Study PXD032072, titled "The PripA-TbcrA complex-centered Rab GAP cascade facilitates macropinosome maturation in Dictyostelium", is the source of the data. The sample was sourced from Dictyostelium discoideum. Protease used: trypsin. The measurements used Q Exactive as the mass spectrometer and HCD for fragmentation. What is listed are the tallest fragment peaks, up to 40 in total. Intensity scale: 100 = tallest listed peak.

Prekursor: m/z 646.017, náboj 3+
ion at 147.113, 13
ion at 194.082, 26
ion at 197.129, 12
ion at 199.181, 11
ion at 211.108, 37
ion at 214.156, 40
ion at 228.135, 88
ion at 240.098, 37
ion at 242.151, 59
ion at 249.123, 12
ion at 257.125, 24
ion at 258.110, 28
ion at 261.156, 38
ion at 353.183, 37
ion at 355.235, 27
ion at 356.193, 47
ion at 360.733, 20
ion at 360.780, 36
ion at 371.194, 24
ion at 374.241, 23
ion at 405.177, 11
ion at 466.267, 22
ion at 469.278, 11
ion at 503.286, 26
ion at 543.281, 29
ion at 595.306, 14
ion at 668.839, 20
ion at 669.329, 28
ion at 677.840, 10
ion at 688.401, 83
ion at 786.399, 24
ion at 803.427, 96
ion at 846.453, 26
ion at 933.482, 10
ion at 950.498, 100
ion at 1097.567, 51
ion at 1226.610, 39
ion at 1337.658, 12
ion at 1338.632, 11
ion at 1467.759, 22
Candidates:
1. VQQLLQEFFN[+0.9840]GKELNK, 99%
Elemental formula: C88H138N22O27
Monoisotopic mass: 1935.0102 Da
Share of listed intensity explained: 81%
Cleavages seen: 13 of 15
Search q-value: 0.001
Taxon: Dictyostelium discoideum
Measured neutral mass: 1935.029 Da
Matched peaks:
147.113: y1 +K
261.156: y2 +N
374.241: y3 +L
503.286: y4 +E
688.401: y6 +GK
803.427: y7 +N[+0.9840]
950.498: y8 +F
1097.567: y9 +F
1226.610: y10 +E
677.840: y11++ +Q
1467.759: y12 +L
228.135: b2 +VQ
356.193: b3 +Q
469.278: b4 +L
786.399: y7-NH3
668.839: y11-H2O++
669.329: y11-NH3++
211.108: b2-NH3
214.156: QL-CO internal
240.098: QE-H2O internal
242.151: QL internal
257.125: QQ internal
258.110: QE internal
353.183: LQE-H2O internal
355.235: QLL internal
371.194: LQE internal
405.177: QEF internal